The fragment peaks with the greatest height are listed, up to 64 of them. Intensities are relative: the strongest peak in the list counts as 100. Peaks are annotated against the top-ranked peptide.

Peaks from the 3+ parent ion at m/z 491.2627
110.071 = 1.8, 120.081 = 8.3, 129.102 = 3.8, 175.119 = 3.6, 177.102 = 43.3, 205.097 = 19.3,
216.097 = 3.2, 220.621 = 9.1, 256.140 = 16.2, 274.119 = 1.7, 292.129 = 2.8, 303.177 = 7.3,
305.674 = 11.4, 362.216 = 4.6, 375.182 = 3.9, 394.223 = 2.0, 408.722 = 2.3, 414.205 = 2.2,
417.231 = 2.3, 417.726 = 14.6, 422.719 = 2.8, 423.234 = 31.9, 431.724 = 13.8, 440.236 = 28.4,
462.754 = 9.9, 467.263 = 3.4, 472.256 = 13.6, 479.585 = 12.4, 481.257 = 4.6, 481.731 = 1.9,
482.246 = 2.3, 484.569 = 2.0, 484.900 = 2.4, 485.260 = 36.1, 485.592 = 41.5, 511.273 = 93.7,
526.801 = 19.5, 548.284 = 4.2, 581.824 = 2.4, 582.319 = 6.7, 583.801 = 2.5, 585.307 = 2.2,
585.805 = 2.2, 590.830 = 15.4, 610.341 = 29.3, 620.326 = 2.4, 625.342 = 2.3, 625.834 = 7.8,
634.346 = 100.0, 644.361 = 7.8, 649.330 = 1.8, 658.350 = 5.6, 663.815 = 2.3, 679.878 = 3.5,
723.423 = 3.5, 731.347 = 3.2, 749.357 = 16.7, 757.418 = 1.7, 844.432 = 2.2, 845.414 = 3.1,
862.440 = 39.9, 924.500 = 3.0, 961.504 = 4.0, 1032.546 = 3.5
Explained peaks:
- y1 +R, 175.119
- y2 +Q, 303.177
- y3 +H, 440.236
- y3++, 220.621
- y4 +A, 511.273
- y4++, 256.140
- y5 +V, 610.341
- y5++, 305.674
- y6 +L, 723.423
- y6++, 362.216
- y8 +SN, 924.500
- y8++, 462.754
- y9++ +K, 526.801
- y10++ +Q, 590.830
- y10+++, 394.223
- y11++ +S, 634.346
- y11+++, 423.234
- b2 +GF, 205.097
- b3 +S, 292.129
- b5 +QK, 548.284
- b7 +SN, 749.357
- b7++, 375.182
- b8 +L, 862.440
- b8++, 431.724
- b9 +V, 961.504
- b9++, 481.257
- b10 +A, 1032.546
- b11++ +H, 585.307
- b12++ +Q, 649.330
- y10-H2O++, 581.824
- y10-NH3++, 582.319
- y11-H2O++, 625.342
- y11-NH3++, 625.834
- b3-H2O, 274.119
- b7-H2O, 731.347
- b8-H2O, 844.432
- b8-NH3, 845.414
- b8-H2O++, 422.719
- b9-H2O++, 472.256
- a2, 177.102
- precursor-H2O+++, 485.260
- precursor-NH3+++, 485.592
- SQ internal, 216.097
- imm. H, 110.071
- imm. F, 120.081
- b11++ 13C, 585.805
Top candidate: GFSQKSNLVAHQR
Confidence: confident, 99%
Not ruled out: none close
Error: -2.0 ppm
Observed mass: 1470.766 Da

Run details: The sample: run type: standard. The experiment used HCD for fragmentation. Material: synthetic peptides.